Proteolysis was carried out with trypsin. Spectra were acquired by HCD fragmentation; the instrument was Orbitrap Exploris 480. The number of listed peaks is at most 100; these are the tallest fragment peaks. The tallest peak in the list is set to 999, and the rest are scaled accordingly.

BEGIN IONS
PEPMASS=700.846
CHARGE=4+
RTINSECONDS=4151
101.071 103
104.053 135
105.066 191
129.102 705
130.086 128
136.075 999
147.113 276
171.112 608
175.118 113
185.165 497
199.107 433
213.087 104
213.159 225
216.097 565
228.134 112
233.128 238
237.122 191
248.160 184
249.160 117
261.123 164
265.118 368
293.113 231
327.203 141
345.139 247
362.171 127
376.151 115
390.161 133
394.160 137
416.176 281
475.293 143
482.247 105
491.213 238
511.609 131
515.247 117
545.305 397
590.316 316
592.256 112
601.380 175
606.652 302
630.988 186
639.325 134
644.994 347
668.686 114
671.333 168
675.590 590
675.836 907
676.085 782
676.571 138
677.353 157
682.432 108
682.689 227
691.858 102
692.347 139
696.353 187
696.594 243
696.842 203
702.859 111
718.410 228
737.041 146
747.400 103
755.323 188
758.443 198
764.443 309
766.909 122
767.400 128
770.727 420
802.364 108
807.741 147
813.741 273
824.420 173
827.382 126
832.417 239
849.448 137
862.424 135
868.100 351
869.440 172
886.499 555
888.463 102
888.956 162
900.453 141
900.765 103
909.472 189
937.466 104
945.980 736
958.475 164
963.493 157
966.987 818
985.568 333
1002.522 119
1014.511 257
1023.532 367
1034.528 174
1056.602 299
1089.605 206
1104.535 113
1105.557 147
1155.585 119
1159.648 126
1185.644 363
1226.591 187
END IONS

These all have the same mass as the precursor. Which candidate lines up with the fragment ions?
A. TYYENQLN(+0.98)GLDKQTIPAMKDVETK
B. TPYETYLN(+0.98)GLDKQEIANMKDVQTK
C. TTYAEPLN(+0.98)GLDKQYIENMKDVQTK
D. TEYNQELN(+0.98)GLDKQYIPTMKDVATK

B
Looking at matched b and y ions, we get 5 for A, 30 for B, 9 for C and 4 for D.

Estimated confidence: 99%
Explained peaks: 101.071 (immonium Q); 104.053 (immonium M); 129.102 (y1-H2O); 130.086 (y1-NH3); 136.075 (immonium Y); 147.113 (y1); 171.112 (a2); 199.107 (b2); 228.134 (VQ internal); 233.128 (PY-CO internal); 237.122 (TY-CO internal); 248.160 (y2); 261.123 (PY internal); 265.118 (TY internal); 293.113 (YE internal); 362.171 (b3); 376.151 (YET-H2O internal); 394.160 (YET internal); 482.247 (y8 2+); 491.213 (b4); 511.609 (y13 3+); 590.316 (y5); 592.256 (b5); 606.652 (y16 3+); 644.994 (y17 3+); 675.590 (y23 4+); 675.836 (y23 4+ iso1); 676.085 (y23 4+ iso2); 682.689 (y18 3+); 696.594 (parent-NH3 4+); 696.842 (parent-NH3 4+ iso1); 702.859 (y12 2+); 718.410 (y6); 737.041 (y19 3+); 755.323 (b6); 766.909 (y13 2+); 770.727 (y20 3+); 813.741 (y21 3+); 824.420 (y14 2+); 827.382 (b14 2+); 832.417 (y7-NH3); 849.448 (y7); 868.100 (y22 3+); 900.453 (y23 3+); 909.472 (y16 2+); 958.475 (y17-NH3 2+); 963.493 (y8); 966.987 (y17 2+); 1023.532 (y18 2+); 1034.528 (y9); 1155.585 (y20 2+)